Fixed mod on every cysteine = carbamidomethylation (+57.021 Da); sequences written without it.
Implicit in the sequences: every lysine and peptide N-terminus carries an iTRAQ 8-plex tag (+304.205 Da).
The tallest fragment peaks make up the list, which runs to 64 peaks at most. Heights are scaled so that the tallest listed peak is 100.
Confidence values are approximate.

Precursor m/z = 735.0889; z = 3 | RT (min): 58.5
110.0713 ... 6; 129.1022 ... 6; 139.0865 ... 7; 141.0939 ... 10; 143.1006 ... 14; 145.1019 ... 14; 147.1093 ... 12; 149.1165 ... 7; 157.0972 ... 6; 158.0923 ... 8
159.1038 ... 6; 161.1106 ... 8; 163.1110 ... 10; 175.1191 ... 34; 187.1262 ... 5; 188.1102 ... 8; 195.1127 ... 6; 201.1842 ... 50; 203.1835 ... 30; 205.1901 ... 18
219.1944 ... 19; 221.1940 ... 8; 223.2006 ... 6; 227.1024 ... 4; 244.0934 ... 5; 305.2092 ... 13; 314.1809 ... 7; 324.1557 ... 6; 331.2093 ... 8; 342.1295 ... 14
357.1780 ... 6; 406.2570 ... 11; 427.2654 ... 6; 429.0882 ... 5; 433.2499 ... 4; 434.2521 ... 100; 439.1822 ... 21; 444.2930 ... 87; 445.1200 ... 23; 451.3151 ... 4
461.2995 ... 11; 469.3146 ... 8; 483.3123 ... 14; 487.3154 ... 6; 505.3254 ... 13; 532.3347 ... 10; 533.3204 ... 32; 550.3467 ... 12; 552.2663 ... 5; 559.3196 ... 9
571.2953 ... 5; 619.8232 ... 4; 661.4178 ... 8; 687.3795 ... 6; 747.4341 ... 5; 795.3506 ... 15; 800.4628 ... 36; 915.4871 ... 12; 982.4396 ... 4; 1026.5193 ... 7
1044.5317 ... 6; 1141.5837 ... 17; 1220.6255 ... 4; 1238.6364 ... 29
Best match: EVKPPEDLQDLGVR (near certain)
Molecular formula: C83[13C]14H163N25[15N]2O30
Monoisotopic mass: 2202.2470 Da
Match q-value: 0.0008
Precursor neutral mass: 2202.245 Da
Order taken from the database: G12-V13
Matched peaks:
110.0713 ... 6 <unassigned>; 129.1022 ... 6 <int(GV-CO)>; 139.0865 ... 7 <unassigned>; 141.0939 ... 10 <unassigned>; 143.1006 ... 14 <unassigned>; 145.1019 ... 14 <unassigned>; 147.1093 ... 12 <unassigned>; 149.1165 ... 7 <unassigned>; 157.0972 ... 6 <int(GV)>; 158.0923 ... 8 <y1-NH3>
159.1038 ... 6 <unassigned>; 161.1106 ... 8 <unassigned>; 163.1110 ... 10 <unassigned>; 175.1191 ... 34 <y1>; 187.1262 ... 5 <unassigned>; 188.1102 ... 8 <unassigned>; 195.1127 ... 6 <int(PP)>; 201.1842 ... 50 <unassigned>; 203.1835 ... 30 <unassigned>; 205.1901 ... 18 <unassigned>
219.1944 ... 19 <unassigned>; 221.1940 ... 8 <unassigned>; 223.2006 ... 6 <unassigned>; 227.1024 ... 4 <int(PE)>; 244.0934 ... 5 <int(QD)>; 305.2092 ... 13 <cleaved tag>; 314.1809 ... 7 <y3-NH3>; 324.1557 ... 6 <int(PPE)>; 331.2093 ... 8 <y3>; 342.1295 ... 14 <int(PED)>
357.1780 ... 6 <int(DLQ)>; 406.2570 ... 11 <a1>; 427.2654 ... 6 <y4-NH3>; 429.0882 ... 5 <unassigned>; 433.2499 ... 4 <unassigned>; 434.2521 ... 100 <b1>; 439.1822 ... 21 <int(PPED)>; 444.2930 ... 87 <y4>; 445.1200 ... 23 <unassigned>; 451.3151 ... 4 <unassigned>
461.2995 ... 11 <unassigned>; 469.3146 ... 8 <unassigned>; 483.3123 ... 14 <b3++>; 487.3154 ... 6 <unassigned>; 505.3254 ... 13 <a2>; 532.3347 ... 10 <unassigned>; 533.3204 ... 32 <b2>; 550.3467 ... 12 <unassigned>; 552.2663 ... 5 <int(PPEDL)>; 559.3196 ... 9 <y5>
571.2953 ... 5 <y10++>; 619.8232 ... 4 <y11++>; 661.4178 ... 8 <unassigned>; 687.3795 ... 6 <y6>; 747.4341 ... 5 <unassigned>; 795.3506 ... 15 <unassigned>; 800.4628 ... 36 <y7>; 915.4871 ... 12 <y8>; 982.4396 ... 4 <unassigned>; 1026.5193 ... 7 <y9-H2O>
1044.5317 ... 6 <y9>; 1141.5837 ... 17 <y10>; 1220.6255 ... 4 <y11-H2O>; 1238.6364 ... 29 <y11>

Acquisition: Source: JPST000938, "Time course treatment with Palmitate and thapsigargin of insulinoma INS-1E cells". The specimen is from Rattus rattus. Sample details: material: INS-1E insulinoma cells; strain: INS-1E. The proteins underwent trypsin digestion. Instrument: LTQ Orbitrap Velos; fragmentation: HCD.